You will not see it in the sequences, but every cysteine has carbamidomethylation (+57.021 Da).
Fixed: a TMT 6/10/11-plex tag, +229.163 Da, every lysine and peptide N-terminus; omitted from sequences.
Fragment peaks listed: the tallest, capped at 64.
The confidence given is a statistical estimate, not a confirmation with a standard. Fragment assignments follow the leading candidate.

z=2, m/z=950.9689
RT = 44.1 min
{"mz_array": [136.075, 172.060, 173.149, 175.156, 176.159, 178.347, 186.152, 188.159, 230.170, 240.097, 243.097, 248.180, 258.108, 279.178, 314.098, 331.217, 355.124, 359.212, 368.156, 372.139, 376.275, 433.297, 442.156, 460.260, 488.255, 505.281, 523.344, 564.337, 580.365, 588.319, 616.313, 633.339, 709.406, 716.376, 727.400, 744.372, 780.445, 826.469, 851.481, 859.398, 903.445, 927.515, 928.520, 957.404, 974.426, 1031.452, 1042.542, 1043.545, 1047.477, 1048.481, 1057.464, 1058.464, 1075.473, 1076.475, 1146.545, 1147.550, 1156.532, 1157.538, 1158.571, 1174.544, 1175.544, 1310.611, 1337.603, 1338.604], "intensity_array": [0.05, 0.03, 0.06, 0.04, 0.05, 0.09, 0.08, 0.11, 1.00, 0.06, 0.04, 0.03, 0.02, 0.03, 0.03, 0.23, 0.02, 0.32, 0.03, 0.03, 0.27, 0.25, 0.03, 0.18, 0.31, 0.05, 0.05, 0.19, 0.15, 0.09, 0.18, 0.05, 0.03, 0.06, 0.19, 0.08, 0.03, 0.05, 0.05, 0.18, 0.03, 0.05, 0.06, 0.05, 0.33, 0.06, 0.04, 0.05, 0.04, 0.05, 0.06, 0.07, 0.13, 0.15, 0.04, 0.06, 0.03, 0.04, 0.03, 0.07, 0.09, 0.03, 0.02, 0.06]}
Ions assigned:
| m/z | ion |
|---|---|
| 376.28 | y1+ +K |
| 433.30 | y2+ +G |
| 564.34 | y3+ +M |
| 727.40 | y4+ +Y |
| 826.47 | y5+ +V |
| 927.52 | y6+ +T |
| 1042.54 | y7+ +D |
| 359.21 | b1+ +E |
| 488.26 | b2+ +E |
| 616.31 | b3+ +Q |
| 744.37 | b4+ +Q |
| 859.40 | b5+ +D |
| 974.43 | b6+ +D |
| 1075.47 | b7+ +T |
| 1174.54 | b8+ +V |
| 1337.60 | b9+ +Y |
| 957.40 | b6-NH3+ |
| 1057.46 | b7-H2O+ |
| 1156.53 | b8-H2O+ |
| 331.22 | a1+ |
| 460.26 | a2+ |
| 588.32 | a3+ |
| 716.38 | a4+ |
| 1047.48 | a7+ |
| 1146.55 | a8+ |
| 240.10 | int(EQ-H2O) |
| 258.11 | int(EQ) |
| 136.08 | immonium Y |
| 230.17 | cleaved tag |
| 928.52 | y6+ iso1 |
| 1048.48 | a7+ iso1 |
| 1058.46 | b7-H2O+ iso1 |
| 1076.48 | b7+ iso1 |
| 1175.54 | b8+ iso1 |
Best match: EEQQDDTVYMGK, 99%
Mods: only the fixed ones
Elemental formula: C75[13C]8H131N17[15N]2O29S
Precursor error: -3.0 ppm
Explained intensity: 77%
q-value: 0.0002

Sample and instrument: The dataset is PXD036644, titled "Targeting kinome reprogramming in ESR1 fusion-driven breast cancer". Organisms in this study: Homo sapiens and Mus musculus. Enzyme: trypsin. Fragmentation was carried out by HCD, with LTQ Orbitrap as the instrument.